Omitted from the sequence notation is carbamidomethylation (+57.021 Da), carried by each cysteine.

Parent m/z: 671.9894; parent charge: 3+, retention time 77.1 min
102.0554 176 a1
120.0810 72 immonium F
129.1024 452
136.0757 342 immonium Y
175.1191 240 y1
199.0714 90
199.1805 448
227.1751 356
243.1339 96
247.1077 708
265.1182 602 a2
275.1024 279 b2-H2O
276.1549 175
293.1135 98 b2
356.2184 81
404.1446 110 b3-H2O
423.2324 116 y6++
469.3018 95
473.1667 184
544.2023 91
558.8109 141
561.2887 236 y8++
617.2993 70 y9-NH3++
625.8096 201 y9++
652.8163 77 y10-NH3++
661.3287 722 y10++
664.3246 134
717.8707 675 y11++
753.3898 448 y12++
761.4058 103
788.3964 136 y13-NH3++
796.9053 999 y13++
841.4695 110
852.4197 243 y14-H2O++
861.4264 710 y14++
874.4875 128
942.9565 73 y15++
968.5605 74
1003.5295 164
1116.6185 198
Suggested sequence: EYESALAEFEKEEQRR
How sure: very strong
Modified residues: none | Elemental formula: C86H132N24O32 | Precursor error: +1.2 ppm | Explained intensity: 63% | Organism: Helicobacter cinaedi

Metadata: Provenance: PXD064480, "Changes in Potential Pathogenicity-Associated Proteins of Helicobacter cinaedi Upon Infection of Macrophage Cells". Material from Helicobacter cinaedi CCUG 18818 = ATCC BAA-847 was analysed. Experimental condition: strain: ATCC BAA-847. Protease: trypsin. The spectra were recorded on Q Exactive HF.